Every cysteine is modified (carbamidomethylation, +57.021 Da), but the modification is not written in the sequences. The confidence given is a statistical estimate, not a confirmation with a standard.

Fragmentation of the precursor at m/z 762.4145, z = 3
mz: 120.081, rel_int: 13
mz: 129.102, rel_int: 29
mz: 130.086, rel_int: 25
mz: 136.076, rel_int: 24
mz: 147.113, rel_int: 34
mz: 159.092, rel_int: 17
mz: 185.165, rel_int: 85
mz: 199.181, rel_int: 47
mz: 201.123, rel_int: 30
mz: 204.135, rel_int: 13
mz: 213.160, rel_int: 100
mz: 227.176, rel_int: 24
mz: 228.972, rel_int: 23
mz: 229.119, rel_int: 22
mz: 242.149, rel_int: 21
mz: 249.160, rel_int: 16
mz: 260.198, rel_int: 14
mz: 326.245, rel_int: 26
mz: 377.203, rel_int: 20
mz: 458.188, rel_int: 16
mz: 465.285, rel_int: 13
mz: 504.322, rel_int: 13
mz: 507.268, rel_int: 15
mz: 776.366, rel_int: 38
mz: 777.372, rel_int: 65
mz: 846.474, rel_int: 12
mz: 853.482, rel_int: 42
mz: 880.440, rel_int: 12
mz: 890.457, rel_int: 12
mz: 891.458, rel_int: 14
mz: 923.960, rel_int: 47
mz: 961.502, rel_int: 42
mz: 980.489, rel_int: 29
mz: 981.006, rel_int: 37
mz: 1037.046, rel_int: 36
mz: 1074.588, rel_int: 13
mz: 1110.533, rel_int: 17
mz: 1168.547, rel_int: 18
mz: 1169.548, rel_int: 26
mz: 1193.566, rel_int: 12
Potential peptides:
1. IVLLSTIDRPMQIGNAWTEK, 90%
Monoisotopic mass: 2284.2249 Da
Matched intensity: 52%
Cleavages seen: 6 of 19
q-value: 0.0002
Interpreted peaks: y1-H2O (129.102); y1-NH3 (130.086); y1 (147.113); immonium W (159.092); a2 (185.165); internal-LL-CO (199.181); internal-LS (201.123); b2 (213.160); internal-LL (227.176); internal-ID (229.119); internal-QI (242.149); b3 (326.245); y3 (377.203); y15^2+ (880.440); y16^2+ (923.960); y18^2+ (1037.046)

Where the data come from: Recorded for this sample: organism: Metallosphaera javensis; material: whole cells; treatment: none (host monoculture). The digest was prepared with trypsin. MS/MS on Orbitrap Exploris 480, fragmentation by HCD.